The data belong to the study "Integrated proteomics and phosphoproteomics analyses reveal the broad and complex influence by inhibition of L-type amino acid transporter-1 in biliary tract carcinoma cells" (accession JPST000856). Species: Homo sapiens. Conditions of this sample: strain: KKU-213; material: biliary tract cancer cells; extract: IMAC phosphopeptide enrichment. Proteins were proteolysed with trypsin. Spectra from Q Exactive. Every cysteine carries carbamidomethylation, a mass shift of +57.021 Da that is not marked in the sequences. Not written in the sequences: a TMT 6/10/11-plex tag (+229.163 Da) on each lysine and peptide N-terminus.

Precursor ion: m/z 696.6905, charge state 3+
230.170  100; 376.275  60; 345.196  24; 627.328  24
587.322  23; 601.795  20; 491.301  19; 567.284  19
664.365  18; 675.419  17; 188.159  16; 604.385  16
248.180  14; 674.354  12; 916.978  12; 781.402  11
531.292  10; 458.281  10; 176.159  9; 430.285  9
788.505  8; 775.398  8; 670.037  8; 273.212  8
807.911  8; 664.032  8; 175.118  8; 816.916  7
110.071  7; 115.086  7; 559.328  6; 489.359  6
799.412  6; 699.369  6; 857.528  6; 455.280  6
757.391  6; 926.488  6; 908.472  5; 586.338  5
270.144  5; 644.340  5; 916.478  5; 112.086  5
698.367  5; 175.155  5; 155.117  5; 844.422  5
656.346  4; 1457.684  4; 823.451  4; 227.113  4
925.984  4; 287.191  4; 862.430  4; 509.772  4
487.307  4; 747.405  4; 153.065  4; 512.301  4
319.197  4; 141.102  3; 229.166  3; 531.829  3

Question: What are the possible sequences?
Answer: DLESTSRDS(+79.97)LALDK [confident]

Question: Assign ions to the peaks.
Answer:
R-17 immonium 112.086
tag ion 230.170
b1 345.196
y1 376.275
a2 430.285
b2 458.281
y2 491.301
b7^2 509.772
a3 559.328
b8^2 567.284
b3 587.322
b9-98^2 601.795
y3 604.385
b4-18 656.346
p-98^3 664.032
b4 674.354
y4 675.419
a5 747.405
b5-18 757.391
b5 775.398
y5 788.505
b13-98^2 807.911
y13-98^2 823.451
b6-18 844.422
y6-98 857.528
b6 862.430

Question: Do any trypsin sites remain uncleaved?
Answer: 1: after R7.

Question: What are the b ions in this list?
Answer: b1, b2, b3, b4, b5, b6, b7 and b8.

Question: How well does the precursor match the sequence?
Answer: The calculated value is m/z 696.6924, and the resulting error is -2.7 ppm.

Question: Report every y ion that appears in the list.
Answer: y1, y2, y3, y4 and y5.